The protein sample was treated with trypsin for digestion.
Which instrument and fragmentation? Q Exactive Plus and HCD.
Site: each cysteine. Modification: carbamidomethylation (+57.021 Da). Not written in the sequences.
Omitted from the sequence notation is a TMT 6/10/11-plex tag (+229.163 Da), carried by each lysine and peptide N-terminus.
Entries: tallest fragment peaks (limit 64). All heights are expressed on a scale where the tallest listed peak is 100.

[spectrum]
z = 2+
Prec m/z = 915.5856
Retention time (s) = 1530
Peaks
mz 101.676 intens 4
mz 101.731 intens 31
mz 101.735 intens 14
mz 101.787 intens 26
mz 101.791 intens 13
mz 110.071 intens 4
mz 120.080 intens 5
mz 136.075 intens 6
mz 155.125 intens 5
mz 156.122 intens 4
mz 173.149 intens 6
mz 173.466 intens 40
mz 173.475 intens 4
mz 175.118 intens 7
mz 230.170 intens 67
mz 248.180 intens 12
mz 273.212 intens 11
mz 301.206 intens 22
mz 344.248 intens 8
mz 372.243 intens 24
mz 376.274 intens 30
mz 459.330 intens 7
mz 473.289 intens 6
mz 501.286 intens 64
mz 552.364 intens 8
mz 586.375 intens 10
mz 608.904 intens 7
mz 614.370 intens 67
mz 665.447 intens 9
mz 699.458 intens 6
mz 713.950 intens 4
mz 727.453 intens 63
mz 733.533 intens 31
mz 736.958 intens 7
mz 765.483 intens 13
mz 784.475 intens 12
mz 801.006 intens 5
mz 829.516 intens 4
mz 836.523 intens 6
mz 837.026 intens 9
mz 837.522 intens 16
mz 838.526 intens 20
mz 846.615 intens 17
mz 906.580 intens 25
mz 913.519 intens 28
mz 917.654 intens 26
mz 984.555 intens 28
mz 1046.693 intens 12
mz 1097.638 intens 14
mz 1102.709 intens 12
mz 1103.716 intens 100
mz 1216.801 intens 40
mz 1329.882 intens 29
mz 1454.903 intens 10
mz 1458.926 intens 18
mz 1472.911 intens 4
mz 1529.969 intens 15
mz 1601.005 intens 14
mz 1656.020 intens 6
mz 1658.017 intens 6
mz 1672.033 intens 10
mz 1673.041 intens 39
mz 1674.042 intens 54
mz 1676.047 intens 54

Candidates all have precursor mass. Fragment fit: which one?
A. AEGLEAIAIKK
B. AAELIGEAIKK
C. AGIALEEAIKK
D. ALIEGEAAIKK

B fits best.

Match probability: 99%
Explained peaks:
* 230.17 = cleaved tag
* 273.21 = a1
* 301.21 = b1
* 344.25 = a2
* 372.24 = b2
* 376.27 = y1
* 473.29 = a3
* 501.29 = b3
* 552.36 = y6²⁺
* 586.38 = a4
* 608.90 = y7²⁺
* 614.37 = b4
* 665.45 = y8²⁺
* 699.46 = a5
* 727.45 = b5
* 733.53 = y2
* 765.48 = y10²⁺
* 784.48 = b6
* 846.62 = y3
* 906.58 = parent-H2O²⁺
* 913.52 = b7
* 917.65 = y4
* 984.56 = b8
* 1046.69 = y5
* 1097.64 = b9
* 1103.72 = y6
* 1216.80 = y7
* 1329.88 = y8
* 1454.90 = b10
* 1458.93 = y9
* 1529.97 = y10